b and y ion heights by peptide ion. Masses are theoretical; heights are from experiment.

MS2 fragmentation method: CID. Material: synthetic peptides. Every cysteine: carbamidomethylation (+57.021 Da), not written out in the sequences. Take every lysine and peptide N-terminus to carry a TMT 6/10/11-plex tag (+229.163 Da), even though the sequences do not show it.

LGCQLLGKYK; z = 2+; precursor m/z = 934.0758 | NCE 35
	953.618/100.0% y4+
	801.449/75.3% b5+
	914.533/66.3% b6+
	1066.703/58.4% y5+
	1524.897/57.3% y9+
	539.339/42.7% y2+
	1328.812/42.7% b8+
	376.276/39.3% y1+
	688.365/39.3% b4+
	746.442/39.3% b9++
	1491.876/38.2% b9+
	1179.786/37.1% y6+
	762.952/36.0% y9++
	896.597/16.9% y3+
	971.555/16.9% b7+
	664.910/15.7% b8++
	343.254/14.6% b1+
	560.306/13.5% b3+
	1307.845/12.4% y7+
	590.397/11.2% y6++
	1467.876/9.0% y8+
	654.426/7.9% y7++
	400.276/5.6% b2+
	734.442/5.6% y8++
	533.855/2.2% y5++

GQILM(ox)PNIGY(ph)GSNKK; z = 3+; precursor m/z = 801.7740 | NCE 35
	759.908/100.0% y9++
	641.418/99.0% b4+
	788.454/80.0% b5+
	808.434/80.0% y10++
	646.344/71.0% y7++
	702.886/55.0% y8++
	528.334/53.0% b3+
	376.276/52.0% y1+
	1014.523/44.0% b14++
	415.250/40.0% b2+
	991.630/33.0% y5+
	938.494/25.0% y12++
	881.952/24.0% y11++
	1291.681/24.0% y7+
	496.319/23.0% y5++
	367.270/21.0% y2++
	733.534/21.0% y2+
	424.292/20.0% y3++
	1112.634/19.0% b8+
	999.549/15.0% b7+
	847.577/14.0% y3+
	995.036/13.0% y13++
	467.808/11.0% y4++
	617.833/11.0% y6++
	934.609/9.0% y4+
	1234.660/8.0% y6+
	1059.065/7.0% y14++
	287.192/6.0% b1+
	1615.861/6.0% y10+
	885.507/5.0% b6+
	1169.655/5.0% b9+
	1556.738/5.0% b12+
	1412.685/4.0% b10+
	1404.765/3.0% y8+
	1518.808/2.0% y9+
	1469.706/1.0% b11+
	1670.781/1.0% b13+

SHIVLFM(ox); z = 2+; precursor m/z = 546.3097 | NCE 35
	779.498/100.0% b5+
	666.414/97.0% b4+
	390.252/96.0% b5++
	313.122/64.0% y2+
	463.787/42.0% b6++
	333.710/38.0% b4++
	426.206/36.0% y3+
	926.566/31.0% b6+
	567.345/28.0% b3+
	525.274/17.0% y4+
	166.053/14.0% y1+
	454.261/14.0% b2+
	638.358/5.0% y5+
	775.417/2.0% y6+

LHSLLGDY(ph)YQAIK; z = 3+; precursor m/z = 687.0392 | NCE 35
	785.879/100.0% b11++
	750.360/86.0% b10++
	376.276/57.0% y1+
	489.360/46.0% y2+
	560.397/45.0% y3+
	604.799/37.0% b8++
	605.291/28.0% y7++
	842.421/23.0% b12++
	793.513/17.0% b5+
	483.285/15.0% b7++
	633.802/15.0% y8++
	851.519/11.0% y5+
	850.535/6.0% b6+
	343.254/5.0% b1+
	480.313/4.0% b2+
	567.345/4.0% b3+
	965.562/4.0% b7+
	790.402/3.0% y11++
	1094.548/3.0% y6+
	1208.591/3.0% b8+
	1209.575/3.0% y7+
	1371.655/3.0% b9+
	284.176/2.0% b3++
	340.718/2.0% b4++
	344.731/2.0% y4++
	397.260/2.0% b5++
	425.771/2.0% b6++
	426.263/2.0% y5++
	547.778/2.0% y6++
	688.456/2.0% y4+
	680.429/1.0% b4+
	690.344/1.0% y9++
	746.886/1.0% y10++
	858.932/1.0% y12++
	1266.597/1.0% y8+

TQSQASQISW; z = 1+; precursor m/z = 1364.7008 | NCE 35
	960.495/100.0% b7+
	1073.579/68.3% b8+
	745.404/31.7% b5+
	674.367/30.0% b4+
	1160.611/25.0% b9+
	832.436/23.3% b6+
	459.276/8.3% b2+
	546.308/6.7% b3+
	1034.490/3.3% y9+

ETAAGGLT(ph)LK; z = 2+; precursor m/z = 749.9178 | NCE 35
	489.360/100.0% y2+
	376.276/54.0% y1+
	716.378/27.0% b6+
	602.335/25.0% b4+
	829.462/23.0% b7+
	531.298/21.0% b3+
	670.374/19.0% y3+
	359.213/18.0% b1+
	659.356/15.0% b5+
	460.260/12.0% b2+
	1140.623/12.0% y9+
	783.458/11.0% y4+
	968.538/11.0% y7+
	897.501/10.0% y6+
	1123.560/9.0% b9+
	840.479/6.0% y5+
	1010.476/6.0% b8+
	1039.575/5.0% y8+
	520.291/2.0% y8++
	570.815/2.0% y9++
	484.773/1.0% y7++

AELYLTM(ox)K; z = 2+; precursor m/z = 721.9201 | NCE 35
	430.250/100.0% b2+
	706.397/95.0% b4+
	819.481/86.0% b5+
	543.334/84.0% b3+
	900.506/52.0% y5+
	920.529/49.0% b6+
	624.359/41.0% y3+
	376.276/38.0% y1+
	737.443/36.0% y4+
	1013.590/33.0% y6+
	301.207/28.0% b1+
	1142.633/22.0% y7+
	523.311/17.0% y2+
	1067.564/11.0% b7+

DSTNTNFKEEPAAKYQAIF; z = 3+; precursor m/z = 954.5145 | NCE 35
	862.410/100.0% b6+
	812.915/41.0% b10++
	932.478/30.0% b13++
	1237.714/25.0% y9+
	748.367/20.0% b5+
	1259.173/14.0% y18++
	927.032/12.0% y12++
	896.960/10.0% b12++
	345.197/9.0% b1+
	683.872/7.0% b8++
	1057.588/5.0% y14++
	1192.639/5.0% b15++
	1366.757/5.0% y10+
	1069.624/4.0% y7+
	1165.133/4.0% y16++
	1215.657/4.0% y17++
	1495.799/4.0% y11+
	619.361/3.0% y9++
	998.587/3.0% y6+
	1000.567/3.0% y13++
	1009.479/3.0% b7+
	647.320/2.0% b4+
	1108.112/2.0% y15++
	1111.107/2.0% b14++
	1140.661/2.0% y8+
	1256.668/2.0% b16++
	1292.187/2.0% b17++
	1624.822/2.0% b10+
	432.229/1.0% b2+
	641.329/1.0% y5+
	1348.729/1.0% b18++

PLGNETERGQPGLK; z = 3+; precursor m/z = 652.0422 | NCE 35
	643.434/100.0% y4+
	607.856/89.7% y9++
	757.910/51.3% y12++
	492.811/41.0% y7++
	563.806/41.0% b8++
	740.414/35.9% b5+
	376.276/28.2% y1+
	970.504/23.1% b7+
	611.371/20.5% b4+
	440.307/17.9% b2+
	789.925/17.9% b13++
	828.514/17.9% y6+
	322.221/15.4% y4++
	489.360/15.4% y2+
	546.381/15.4% y3+
	729.399/15.4% y11++
	814.452/15.4% y13++
	841.462/15.4% b6+
	592.317/12.8% b9++
	497.328/10.3% b3+
	672.378/7.7% y10++
	733.383/7.7% b12++
	327.223/5.1% b1+
	386.250/5.1% y5++
	557.333/5.1% y8++
	656.346/5.1% b10++
	704.873/5.1% b11++
	1311.685/5.1% b10+
	771.493/2.6% y5+

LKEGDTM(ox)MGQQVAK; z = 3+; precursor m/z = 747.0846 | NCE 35
	501.305/100.0% b5++
	896.971/55.6% b12++
	447.313/50.0% y2+
	546.381/38.9% y3+
	783.407/38.9% b10++
	847.436/33.3% b11++
	674.440/27.8% y4+
	690.867/27.8% b8++
	376.276/22.2% y1+
	625.347/16.7% b7++
	859.520/16.7% y6+
	932.489/16.7% b13++
	1238.643/16.7% y9+
	415.281/11.1% b3++
	802.498/11.1% y5+
	677.339/5.6% y10++
	990.560/5.6% y7+
	1001.603/5.6% b5+